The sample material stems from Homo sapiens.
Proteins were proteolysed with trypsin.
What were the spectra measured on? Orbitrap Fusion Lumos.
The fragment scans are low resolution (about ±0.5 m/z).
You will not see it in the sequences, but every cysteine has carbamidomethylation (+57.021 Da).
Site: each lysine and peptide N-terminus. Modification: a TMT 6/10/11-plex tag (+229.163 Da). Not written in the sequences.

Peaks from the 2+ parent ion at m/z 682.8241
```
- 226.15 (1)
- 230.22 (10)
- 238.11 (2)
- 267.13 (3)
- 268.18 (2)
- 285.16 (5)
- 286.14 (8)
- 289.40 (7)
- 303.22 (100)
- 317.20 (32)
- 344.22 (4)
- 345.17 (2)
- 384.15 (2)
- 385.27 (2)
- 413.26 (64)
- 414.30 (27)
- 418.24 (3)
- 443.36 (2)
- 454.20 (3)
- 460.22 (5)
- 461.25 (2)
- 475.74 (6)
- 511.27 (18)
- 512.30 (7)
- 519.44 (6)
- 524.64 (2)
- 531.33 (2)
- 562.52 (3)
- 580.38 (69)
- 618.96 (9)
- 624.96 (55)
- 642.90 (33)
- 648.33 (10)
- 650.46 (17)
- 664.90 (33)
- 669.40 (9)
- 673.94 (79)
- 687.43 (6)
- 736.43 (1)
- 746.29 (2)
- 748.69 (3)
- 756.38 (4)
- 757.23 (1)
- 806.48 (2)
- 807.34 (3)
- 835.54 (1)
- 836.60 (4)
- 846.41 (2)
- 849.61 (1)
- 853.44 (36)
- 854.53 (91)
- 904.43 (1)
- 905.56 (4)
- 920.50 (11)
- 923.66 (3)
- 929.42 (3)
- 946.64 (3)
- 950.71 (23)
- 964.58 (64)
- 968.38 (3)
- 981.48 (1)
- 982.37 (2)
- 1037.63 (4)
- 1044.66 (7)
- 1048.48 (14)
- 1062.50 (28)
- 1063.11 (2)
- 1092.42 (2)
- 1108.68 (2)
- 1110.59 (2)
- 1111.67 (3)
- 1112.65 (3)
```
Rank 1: SPPS[+79.9663]PATDQR
Est. probability: 0.99
Mods: phosphorylation on S4 | Bond coverage: 7 of 9 | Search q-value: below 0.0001 | From protein: Capping protein, Arp2/3 and myosin-I linker protein 2 (CARMIL2, Q6F5E8) | Protein positions: 1420-1429 | Protein's organism: Homo sapiens | Measured neutral mass: 1363.634 Da
Fragment annotation:
y2	303.22
y7	854.53
p-H2O(2+)	673.94
b4-H3PO4	580.38
b8-H3PO4	964.58
y8-H3PO4	853.44
b1	317.20
b8	1062.50
b2	414.30
b3	511.27
a4	650.46
y9	1048.48
y6-H2O	669.40
y2-NH3	286.14
b3 M+1	512.30
y6	687.43
y9-H3PO4(2+)	475.74
y2-H2O	285.16
y6(2+)	344.22
y7-H3PO4	756.38
b7-H2O	929.42
y3	418.24
b6	846.41
b7-H3PO4	849.61
y7-H3PO4 M+1	757.23